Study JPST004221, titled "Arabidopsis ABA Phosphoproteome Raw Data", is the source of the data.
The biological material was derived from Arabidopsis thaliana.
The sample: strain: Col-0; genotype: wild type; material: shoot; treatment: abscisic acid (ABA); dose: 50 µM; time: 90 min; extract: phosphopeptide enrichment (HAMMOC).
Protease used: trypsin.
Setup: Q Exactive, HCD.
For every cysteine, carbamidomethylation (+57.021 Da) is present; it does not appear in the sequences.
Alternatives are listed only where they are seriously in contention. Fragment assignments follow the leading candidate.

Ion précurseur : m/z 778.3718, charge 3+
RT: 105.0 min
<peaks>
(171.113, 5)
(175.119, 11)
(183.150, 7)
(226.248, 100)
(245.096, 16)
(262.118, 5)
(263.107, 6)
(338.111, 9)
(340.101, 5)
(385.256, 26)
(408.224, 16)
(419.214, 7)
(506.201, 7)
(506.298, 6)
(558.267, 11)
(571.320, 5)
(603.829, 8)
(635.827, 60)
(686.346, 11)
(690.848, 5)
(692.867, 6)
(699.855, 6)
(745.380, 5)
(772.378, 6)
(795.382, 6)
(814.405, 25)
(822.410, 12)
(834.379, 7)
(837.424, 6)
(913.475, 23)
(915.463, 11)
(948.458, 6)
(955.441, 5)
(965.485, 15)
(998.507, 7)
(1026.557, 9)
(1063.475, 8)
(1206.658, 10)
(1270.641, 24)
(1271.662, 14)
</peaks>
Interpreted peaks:
175.119	y(1) +R
385.256	y(3) +PL
571.320	y(5) +AD
686.346	y(6) +D
814.405	y(7) +Q
913.475	y(8) +V
1026.557	y(9) +I
1270.641	y(11) +PM[Oxidation]
635.827	y(11) 2+
699.855	y(12) 2+ +Q
998.507	y(18) 2+
171.113	b(2) +GL
338.111	b(3) +S[Phospho]
506.201	b(5) +PA
603.829	y(11)-CH4SO 2+
690.848	y(12)-H2O 2+
408.224	b(5)-H3PO4
837.424	b(9)-H3PO4
965.485	b(10)-H3PO4
245.096	internal-PM[Oxidation]
262.118	internal-FN
558.267	internal-PFNAQ
Best candidate: GLS[Phospho]PAPFNAQPM[Oxidation]IVQDADPLR
Estimated confidence: 0.99
Other possibilities: -
Chemical formula: C99H158N27O34PS
Theoretical neutral mass: 2332.0923 Da
Bonds covered: 12 of 20
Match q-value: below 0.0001
Order taken from the database: G1-L2, P4-A5, P6-A9, P11-M12, A17-D18, P19-L20